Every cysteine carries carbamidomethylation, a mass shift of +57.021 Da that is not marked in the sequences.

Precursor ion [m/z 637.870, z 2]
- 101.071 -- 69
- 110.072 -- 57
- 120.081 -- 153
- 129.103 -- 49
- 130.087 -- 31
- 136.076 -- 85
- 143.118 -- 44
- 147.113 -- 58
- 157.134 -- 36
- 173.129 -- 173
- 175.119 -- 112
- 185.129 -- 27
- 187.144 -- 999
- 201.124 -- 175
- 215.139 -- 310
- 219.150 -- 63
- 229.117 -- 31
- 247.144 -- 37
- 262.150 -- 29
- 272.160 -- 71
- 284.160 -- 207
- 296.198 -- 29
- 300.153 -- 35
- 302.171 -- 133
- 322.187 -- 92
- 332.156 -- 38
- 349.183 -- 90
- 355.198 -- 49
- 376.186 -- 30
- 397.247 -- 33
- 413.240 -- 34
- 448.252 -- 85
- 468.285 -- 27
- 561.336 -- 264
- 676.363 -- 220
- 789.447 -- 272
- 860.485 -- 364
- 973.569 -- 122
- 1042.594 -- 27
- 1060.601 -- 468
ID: TLSLALDLVSSR
Chance of being right: 99%
Modified residues: none | Molecular formula: C55H99N15O19 | Monoisotopic mass: 1273.7242 Da | Share of listed intensity explained: 84% | Bonds covered: 10 of 11 | Residues the ladder does not order: T1-L2
Fragment ions: 175.12 y(1) | 262.15 y(2) | 349.18 y(3) | 448.25 y(4) | 561.34 y(5) | 676.36 y(6) | 789.45 y(7) | 860.49 y(8) | 973.57 y(9) | 1060.60 y(10) | 215.14 b(2) | 302.17 b(3) | 332.16 y(3)-NH3 | 1042.59 y(10)-H2O | 284.16 b(3)-H2O | 397.25 b(4)-H2O | 468.29 b(5)-H2O | 187.14 a(2) | 157.13 internal LA-CO | 173.13 internal LS-CO | 185.13 internal LA | 201.12 internal LS | 229.12 internal LD | 272.16 internal SLA | 300.15 internal ALD | 413.24 internal LALD

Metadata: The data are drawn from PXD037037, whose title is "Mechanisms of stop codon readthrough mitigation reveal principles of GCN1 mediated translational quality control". Species listed for the study: Caenorhabditis elegans and Homo sapiens. The peptides result from digestion with trypsin. Fragmentation: HCD; instrument: Q Exactive HF.